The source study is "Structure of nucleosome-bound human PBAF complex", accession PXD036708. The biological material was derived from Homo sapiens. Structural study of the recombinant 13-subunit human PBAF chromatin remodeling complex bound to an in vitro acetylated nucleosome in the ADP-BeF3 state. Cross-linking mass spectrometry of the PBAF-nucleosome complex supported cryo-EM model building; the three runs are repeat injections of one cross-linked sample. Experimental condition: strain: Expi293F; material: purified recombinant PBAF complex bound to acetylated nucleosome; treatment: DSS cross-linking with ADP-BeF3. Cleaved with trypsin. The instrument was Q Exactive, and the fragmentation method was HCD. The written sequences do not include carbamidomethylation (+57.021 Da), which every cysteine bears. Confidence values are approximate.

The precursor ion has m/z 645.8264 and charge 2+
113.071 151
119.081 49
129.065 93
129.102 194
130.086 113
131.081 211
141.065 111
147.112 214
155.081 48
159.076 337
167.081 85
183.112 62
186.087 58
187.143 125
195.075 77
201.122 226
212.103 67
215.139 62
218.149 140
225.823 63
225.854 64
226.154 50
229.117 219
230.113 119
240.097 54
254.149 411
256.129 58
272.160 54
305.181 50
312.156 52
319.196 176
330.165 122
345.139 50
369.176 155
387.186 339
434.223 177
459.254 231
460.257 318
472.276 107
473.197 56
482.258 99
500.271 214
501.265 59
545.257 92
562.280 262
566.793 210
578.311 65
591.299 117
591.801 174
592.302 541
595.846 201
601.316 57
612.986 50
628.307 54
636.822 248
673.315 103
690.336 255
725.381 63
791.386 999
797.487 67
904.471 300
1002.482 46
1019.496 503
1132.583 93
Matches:
1. GTLDITQQDTAK, probability 0.99
PTMs: none
Elemental formula: C53H91N15O22
Error: -6.2 ppm
Share of listed intensity explained: 71%
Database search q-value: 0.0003
Protein match: AT-rich interactive domain-containing protein 2 (ARID2, Q68CP9)
Location: 1397-1408
Taxon: Homo sapiens
Order taken from the database: G1-T2
Matched peaks: 129.102 = y1-H2O; 130.086 = y1-NH3; 131.081 = a2; 141.065 = b2-H2O; 147.112 = y1; 159.076 = b2; 187.143 = internal TL-CO; 201.122 = y2-NH3; 212.103 = internal TQ-H2O; 215.139 = internal TL; 218.149 = y2; 229.117 = internal LD; 230.113 = internal TQ; 254.149 = b3-H2O; 272.160 = b3; 312.156 = internal TLD-H2O; 319.196 = y3; 330.165 = internal TLD; 345.139 = internal QDT; 369.176 = b4-H2O; 387.186 = b4; 434.223 = y4; 472.276 = a5; 473.197 = internal TQQD; 482.258 = b5-H2O; 500.271 = b5; 545.257 = y5-NH3; 562.280 = y5; 566.793 = y10^2; 601.316 = b6; 636.822 = precursor-H2O^2; 673.315 = y6-NH3; 690.336 = y6; 791.386 = y7; 904.471 = y8; 1019.496 = y9; 1132.583 = y10